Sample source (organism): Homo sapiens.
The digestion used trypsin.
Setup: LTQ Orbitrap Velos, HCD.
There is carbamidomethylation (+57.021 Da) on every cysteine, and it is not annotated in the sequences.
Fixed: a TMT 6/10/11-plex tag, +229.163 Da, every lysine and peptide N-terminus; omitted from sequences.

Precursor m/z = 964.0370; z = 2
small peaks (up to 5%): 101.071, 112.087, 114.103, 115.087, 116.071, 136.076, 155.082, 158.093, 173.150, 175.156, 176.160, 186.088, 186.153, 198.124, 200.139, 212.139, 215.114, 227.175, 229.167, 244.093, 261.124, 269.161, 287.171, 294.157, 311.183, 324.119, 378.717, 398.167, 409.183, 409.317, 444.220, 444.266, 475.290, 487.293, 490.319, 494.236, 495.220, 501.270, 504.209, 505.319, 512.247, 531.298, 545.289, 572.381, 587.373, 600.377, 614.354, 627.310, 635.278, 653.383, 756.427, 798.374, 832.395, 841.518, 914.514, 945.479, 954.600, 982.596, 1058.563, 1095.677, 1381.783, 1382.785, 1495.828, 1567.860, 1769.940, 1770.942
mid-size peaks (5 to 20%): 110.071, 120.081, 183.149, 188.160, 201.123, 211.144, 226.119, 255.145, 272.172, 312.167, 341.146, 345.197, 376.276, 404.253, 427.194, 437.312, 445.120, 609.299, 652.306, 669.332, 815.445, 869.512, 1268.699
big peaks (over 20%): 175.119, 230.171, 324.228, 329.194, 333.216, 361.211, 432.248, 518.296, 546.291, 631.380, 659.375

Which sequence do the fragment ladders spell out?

The neutral mass calculated from the precursor m/z 964.0370 and charge 2+ is 1926.059 Da.

y series read C-terminus first; origin at water plus a proton (19.018):
y1 175.119: +156.101 = R
y2 272.172: +97.053 = P
y3 329.194: +57.022 = G
y4 444.220: +115.026 = D
y6 669.332: +225.112 = a gap that may be P + Q (this step gives no order)
y7 832.395: +163.063 = Y
y8 945.479: +113.084 = L/I
y9 1058.563: +113.084 = L/I
y11 1268.699: +210.136 = a gap that may be L/I + P (this step gives no order)
y12 1381.783: +113.084 = L/I
y13 1495.828: +114.045 = N
From the final y ion to the full peptide (MH+): 431.24 = a gap that may be A + M, or D + S, or T + T, after taking off the terminal +229.16 (this step gives no order)

b ladder, read from the N-terminal end, beginning with a proton (1.007):
b1 361.211: +360.204 = M with the terminal +229.16
b2 432.248: +71.037 = A
b3 546.291: +114.043 = N
b4 659.375: +113.084 = L/I
b5 756.427: +97.052 = P
b6 869.512: +113.085 = L/I
b7 982.596: +113.084 = L/I
b8 1095.677: +113.081 = L/I

From these steps alone: MANLPLLLY<225.112>DGPR. Each L may be isoleucine.

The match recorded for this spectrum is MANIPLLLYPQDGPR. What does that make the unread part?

Gap 225.112 -> PQ (225.111)
Its calculated mass is 1926.060 Da, and the precursor gives 1926.059.

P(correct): 0.99
Fragment annotation: 175.119 = y1 +R | 272.172 = y2 +P | 329.194 = y3 +G | 444.220 = y4 +D | 669.332 = y6 +PQ | 832.395 = y7 +Y | 945.479 = y8 +L | 1058.563 = y9 +L | 1268.699 = y11 +PL | 1381.783 = y12 +I | 1495.828 = y13 +N | 361.211 = b1 +M | 432.248 = b2 +A | 546.291 = b3 +N | 659.375 = b4 +I | 756.427 = b5 +P | 869.512 = b6 +L | 982.596 = b7 +L | 1095.677 = b8 +L | 158.093 = y1-NH3 | 255.145 = y2-NH3 | 311.183 = y3-H2O | 312.167 = y3-NH3 | 427.194 = y4-NH3 | 652.306 = y6-NH3 | 333.216 = a1 | 404.253 = a2 | 518.296 = a3 | 631.380 = a4 | 841.518 = a6 | 954.600 = a7 | 155.082 = internal-GP | 183.149 = internal-IP-CO | 186.088 = internal-AN | 198.124 = internal-PQ-CO | 211.144 = internal-IP | 226.119 = internal-PQ | 227.175 = internal-LL | 244.093 = internal-QD | 261.124 = internal-YP | 324.228 = internal-IPL | 341.146 = internal-PQD | 398.167 = internal-PQDG | 437.312 = internal-IPLL | 487.293 = internal-LLYP | 495.220 = internal-PQDGP | 504.209 = internal-YPQD | 600.377 = internal-PLLLY | 101.071 = immonium Q | 112.087 = immonium R-NH3 | 136.076 = immonium Y | 230.171 = whole tag | 1382.785 = y12 isotope